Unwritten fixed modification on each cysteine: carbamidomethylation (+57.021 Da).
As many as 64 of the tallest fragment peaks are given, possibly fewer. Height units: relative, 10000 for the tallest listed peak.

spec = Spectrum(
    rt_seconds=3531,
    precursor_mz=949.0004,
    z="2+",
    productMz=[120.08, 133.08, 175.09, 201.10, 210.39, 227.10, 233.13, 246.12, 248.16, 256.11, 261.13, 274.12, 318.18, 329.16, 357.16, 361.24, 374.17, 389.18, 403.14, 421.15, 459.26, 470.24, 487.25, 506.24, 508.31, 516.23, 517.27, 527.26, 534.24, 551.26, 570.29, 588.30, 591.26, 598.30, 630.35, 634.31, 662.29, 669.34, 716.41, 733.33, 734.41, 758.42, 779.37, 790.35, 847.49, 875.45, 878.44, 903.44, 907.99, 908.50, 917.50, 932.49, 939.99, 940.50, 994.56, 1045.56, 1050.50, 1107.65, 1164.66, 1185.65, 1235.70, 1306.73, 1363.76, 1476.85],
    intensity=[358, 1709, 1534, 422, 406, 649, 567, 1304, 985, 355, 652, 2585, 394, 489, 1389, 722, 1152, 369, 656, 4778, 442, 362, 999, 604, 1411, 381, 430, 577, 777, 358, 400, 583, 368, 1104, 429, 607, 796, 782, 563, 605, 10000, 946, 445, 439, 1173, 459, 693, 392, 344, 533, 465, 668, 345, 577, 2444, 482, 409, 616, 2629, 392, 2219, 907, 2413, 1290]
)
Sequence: W[Oxidation]AM[Oxidation]LGAAGIFIPEFLTK
Probability correct: 0.70
Next best: none
Observed mass: 1895.986 Da
What each peak is:
120.08  imm. F
175.09  a1
227.10  internal PE
233.13  internal M[Oxidation]L-CO
246.12  a2
248.16  y2
256.11  b2-H2O
261.13  internal M[Oxidation]L
274.12  b2
318.18  internal GIF
357.16  b3-CH4SO
361.24  y3
374.17  internal PEF
389.18  internal AM[Oxidation]LG
403.14  b3-H2O
421.15  b3
470.24  b4-CH4SO
487.25  internal FIPE
506.24  a4
508.31  y4
516.23  b4-H2O
527.26  b5-CH4SO
534.24  b4
588.30  internal PEFLT
591.26  b5
598.30  b6-CH4SO
662.29  b6
669.34  b7-CH4SO
733.33  b7
734.41  y6
790.35  b8
847.49  y7
875.45  a9
903.44  b9
939.99  precursor-H2O^2
994.56  y8
1050.50  b10
1107.65  y9
1164.66  y10
1235.70  y11
1306.73  y12
1363.76  y13
1476.85  y14

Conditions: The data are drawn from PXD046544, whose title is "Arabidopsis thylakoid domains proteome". The sample originates from Arabidopsis thaliana. The sample: strain: Col-0; genotype: wild type; material: thylakoid stroma lamellae fraction. Proteins were cut into peptides with trypsin. The spectra come from Q Exactive, and fragmentation was by HCD.